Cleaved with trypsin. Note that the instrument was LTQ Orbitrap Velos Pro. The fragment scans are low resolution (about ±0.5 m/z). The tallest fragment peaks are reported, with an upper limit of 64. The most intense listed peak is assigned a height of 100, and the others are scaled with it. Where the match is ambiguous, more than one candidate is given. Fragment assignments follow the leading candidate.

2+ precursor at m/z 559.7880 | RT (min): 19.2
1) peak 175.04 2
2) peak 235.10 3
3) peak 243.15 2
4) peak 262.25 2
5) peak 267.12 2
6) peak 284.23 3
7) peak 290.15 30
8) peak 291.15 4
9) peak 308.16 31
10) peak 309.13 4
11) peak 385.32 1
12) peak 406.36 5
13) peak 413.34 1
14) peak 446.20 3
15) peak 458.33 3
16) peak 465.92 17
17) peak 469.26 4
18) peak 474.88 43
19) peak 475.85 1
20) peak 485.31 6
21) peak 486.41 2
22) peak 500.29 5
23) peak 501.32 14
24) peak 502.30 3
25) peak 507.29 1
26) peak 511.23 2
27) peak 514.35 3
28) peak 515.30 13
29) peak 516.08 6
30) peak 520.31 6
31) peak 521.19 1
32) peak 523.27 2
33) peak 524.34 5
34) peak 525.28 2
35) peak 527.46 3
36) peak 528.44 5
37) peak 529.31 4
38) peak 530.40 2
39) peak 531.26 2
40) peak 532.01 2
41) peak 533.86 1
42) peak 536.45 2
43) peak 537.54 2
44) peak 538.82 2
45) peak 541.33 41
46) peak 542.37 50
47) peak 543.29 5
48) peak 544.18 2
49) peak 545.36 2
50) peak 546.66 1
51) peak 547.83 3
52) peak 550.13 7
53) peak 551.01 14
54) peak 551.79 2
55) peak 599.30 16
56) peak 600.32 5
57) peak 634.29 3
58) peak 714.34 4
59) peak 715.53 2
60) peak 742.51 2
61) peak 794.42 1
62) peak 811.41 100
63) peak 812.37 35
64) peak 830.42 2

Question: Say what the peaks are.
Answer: y7 at 811.41, y8++ at 474.88, y7 M+1 at 812.37, b3 at 308.16, b3-H2O at 290.15, y8-H2O++ at 465.92, y5 at 599.30, prec-H2O++ at 551.01, b5 at 520.31, y4 at 485.31, y5 M+1 at 600.32, b6 at 634.29, y1 at 175.04, b8 at 830.42, y4 M+1 at 486.41, b5 M+1 at 521.19

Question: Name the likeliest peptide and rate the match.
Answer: GLHPDNPVNR
Reliability: 99%

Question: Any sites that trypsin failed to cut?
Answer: No site was missed.

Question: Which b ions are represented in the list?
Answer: b3, b5, b6 and b8.

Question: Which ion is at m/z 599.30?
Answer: The ion y5 accounts for m/z 599.30: the last 5 residues (NPVNR), charge 1+.

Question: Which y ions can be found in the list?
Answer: y1, y4, y5, y7 and y8.